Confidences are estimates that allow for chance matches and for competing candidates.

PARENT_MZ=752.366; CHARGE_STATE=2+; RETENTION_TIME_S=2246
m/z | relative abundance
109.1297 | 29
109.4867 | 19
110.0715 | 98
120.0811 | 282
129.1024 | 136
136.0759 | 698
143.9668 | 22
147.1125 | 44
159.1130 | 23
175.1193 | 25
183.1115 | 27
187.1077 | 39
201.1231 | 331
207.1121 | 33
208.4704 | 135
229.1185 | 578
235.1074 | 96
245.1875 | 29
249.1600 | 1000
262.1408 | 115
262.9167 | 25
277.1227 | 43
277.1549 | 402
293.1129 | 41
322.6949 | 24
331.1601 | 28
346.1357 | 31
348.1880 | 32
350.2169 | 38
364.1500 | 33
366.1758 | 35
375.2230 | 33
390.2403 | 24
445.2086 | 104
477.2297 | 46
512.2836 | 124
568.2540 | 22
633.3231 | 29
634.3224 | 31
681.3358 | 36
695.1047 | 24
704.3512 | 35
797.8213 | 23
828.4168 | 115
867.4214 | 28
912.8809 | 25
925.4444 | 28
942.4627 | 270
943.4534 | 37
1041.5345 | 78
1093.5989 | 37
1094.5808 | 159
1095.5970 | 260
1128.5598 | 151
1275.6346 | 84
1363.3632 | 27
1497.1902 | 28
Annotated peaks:
* 147.1125 = y1 +K
* 262.1408 = y2 +D
* 375.2230 = y3 +L
* 512.2836 = y4 +H
* 828.4168 = y7 +STQ
* 942.4627 = y8 +N
* 1041.5345 = y9 +V
* 1128.5598 = y10 +S
* 1275.6346 = y11 +F
* 229.1185 = b2 +VE
* 129.1024 = y1-H2O
* 925.4444 = y8-NH3
* 445.2086 = b4-H2O
* 201.1231 = a2
* 348.1880 = a3
* 364.1500 = int EFS
* 366.1758 = int HLD
* 110.0715 = H immonium
* 120.0811 = F immonium
Top candidate: VEFSVNSTQHLDK
Chance of being right: 99%
Next best: nothing close
Explained intensity: 42% | Backbone bonds with an ion: 9 of 12 | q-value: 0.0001 | Taxon: Felis catus | Order not shown by the fragments: V1-E2, S7-Q9

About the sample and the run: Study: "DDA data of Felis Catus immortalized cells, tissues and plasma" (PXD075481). The sample comes from Felis catus. Conditions of this sample: material: brain tissue; health: healthy. The digestion used trypsin. Run on Q Exactive HF, fragmented with HCD.